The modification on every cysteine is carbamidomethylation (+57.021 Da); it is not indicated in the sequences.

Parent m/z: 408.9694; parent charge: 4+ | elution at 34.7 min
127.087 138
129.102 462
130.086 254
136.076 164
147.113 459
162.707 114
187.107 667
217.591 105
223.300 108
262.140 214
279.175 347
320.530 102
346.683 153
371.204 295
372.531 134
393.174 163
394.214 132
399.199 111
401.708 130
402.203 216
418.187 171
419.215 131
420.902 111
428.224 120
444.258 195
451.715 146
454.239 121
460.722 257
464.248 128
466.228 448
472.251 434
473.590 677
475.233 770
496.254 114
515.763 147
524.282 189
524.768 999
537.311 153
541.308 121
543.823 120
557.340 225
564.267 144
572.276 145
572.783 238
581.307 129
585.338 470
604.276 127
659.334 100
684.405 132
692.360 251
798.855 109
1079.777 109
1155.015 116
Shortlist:
1) DVRTLVEQHRHDK [0.99]
Formula: C68H113N25O22 | Calculated mass: 1631.8492 Da | Error: -0.4 ppm | Share of listed intensity explained: 66% | Bond coverage: 9 of 12 | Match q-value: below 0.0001 | From protein: [histone H3]-dimethyl-L-lysine(36) demethylase (LOC113502805, A0A7E5WHS6) | Location: 409-421 | Measured neutral mass: 1631.848 Da | Residues the ladder does not order: D1-V2, E7-Q8, H9-R10
Identified fragments:
127.087 138 unknown
129.102 462 y1-H2O
130.086 254 y1-NH3
136.076 164 unknown
147.113 459 y1
162.707 114 unknown
187.107 667 a2
217.591 105 unknown
223.300 108 unknown
262.140 214 y2
279.175 347 unknown
320.530 102 unknown
346.683 153 y5^2
371.204 295 b3
372.531 134 unknown
393.174 163 unknown
394.214 132 unknown
399.199 111 y3
401.708 130 y6-H2O^2
402.203 216 y6-NH3^2
418.187 171 unknown
419.215 131 unknown
420.902 111 unknown
428.224 120 unknown
444.258 195 a4
451.715 146 unknown
454.239 121 b4-H2O
460.722 257 unknown
464.248 128 unknown
466.228 448 y7-H2O^2
472.251 434 b4
473.590 677 y11^3
475.233 770 y7^2
496.254 114 b12^3
515.763 147 y8-H2O^2
524.282 189 unknown
524.768 999 y8^2
537.311 153 unknown
541.308 121 unknown
543.823 120 unknown
557.340 225 a5
564.267 144 unknown
572.276 145 unknown
572.783 238 unknown
581.307 129 y9^2
585.338 470 b5
604.276 127 unknown
659.334 100 unknown
684.405 132 b6
692.360 251 y5
798.855 109 unknown
1079.777 109 unknown
1155.015 116 unknown

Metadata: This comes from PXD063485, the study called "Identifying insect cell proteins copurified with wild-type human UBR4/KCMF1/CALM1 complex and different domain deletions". The origin of the sample is Trichoplusia ni. Sample details: strain: High Five cells; material: purified recombinant human UBR4/KCMF1/CALM1 complex with copurified insect proteins; extract: HisTrap affinity and size-exclusion purification. Enzymatic digestion was performed using trypsin. Fragmentation by HCD; spectra measured on Orbitrap Exploris 480.